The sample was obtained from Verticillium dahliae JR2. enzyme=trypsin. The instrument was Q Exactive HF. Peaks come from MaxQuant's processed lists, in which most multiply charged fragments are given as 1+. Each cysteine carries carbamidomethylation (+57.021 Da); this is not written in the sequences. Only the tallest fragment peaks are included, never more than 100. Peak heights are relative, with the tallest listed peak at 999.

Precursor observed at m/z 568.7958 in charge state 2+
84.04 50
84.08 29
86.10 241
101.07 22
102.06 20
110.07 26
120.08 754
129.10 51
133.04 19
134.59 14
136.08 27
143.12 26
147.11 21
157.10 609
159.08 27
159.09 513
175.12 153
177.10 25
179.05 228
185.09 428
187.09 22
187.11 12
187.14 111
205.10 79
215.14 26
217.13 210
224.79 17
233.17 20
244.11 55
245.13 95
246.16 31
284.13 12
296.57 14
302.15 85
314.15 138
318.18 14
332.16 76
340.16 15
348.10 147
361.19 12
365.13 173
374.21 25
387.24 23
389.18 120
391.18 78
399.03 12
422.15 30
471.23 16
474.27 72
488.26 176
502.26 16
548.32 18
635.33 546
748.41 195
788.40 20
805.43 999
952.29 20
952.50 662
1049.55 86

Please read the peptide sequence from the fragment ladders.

Since the precursor at m/z 568.7958 has charge 2+, its neutral mass is 1135.577 Da.

y ladder as read from the C-terminus, with water plus a proton (19.018) as the base:
y1 175.12: +156.10 = R
y2 246.16: +71.04 = A
y3 374.21: +128.05 = Q
y4 488.26: +114.05 = N
y5 635.33: +147.07 = F
y6 748.41: +113.08 = L/I
y7 805.43: +57.02 = G
y8 952.50: +147.07 = F
y9 1049.55: +97.05 = P
Whole peptide (MH+) minus the last y ion: 87.03 = S

b series, N-terminal residue first, counted from a proton (1.007):
b2 185.09: +184.08 = a gap consistent with P + S
b3 332.16: +147.07 = F
b4 389.18: +57.02 = G
b5 502.26: +113.08 = L/I

Record: peptide SPFGLFNQAR, matched; mass 1135.577 Da, calculated. The ladders do not distinguish L from I.

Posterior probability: 0.99
Ion assignments:
- y1+, 175.12
- y2+, 246.16
- y3+, 374.21
- y4+, 488.26
- y5+, 635.33
- y6+, 748.41
- y7+, 805.43
- y8+, 952.50
- y9+, 1049.55
- b2+, 185.09
- b3+, 332.16
- b4+, 389.18
- b5+, 502.26
- y4-NH3+, 471.23
- y7-NH3+, 788.40
- b3-H2O+, 314.15
- a2+, 157.10
- a5+, 474.27
- FG-CO internal, 177.10
- FG internal, 205.10
- PF-CO internal, 217.13
- PF internal, 245.13
- PFG internal, 302.15
- FGL internal, 318.18
- Imm-Q-NH3, 84.04
- Imm-L/I, 86.10
- Imm-Q, 101.07
- Imm-F, 120.08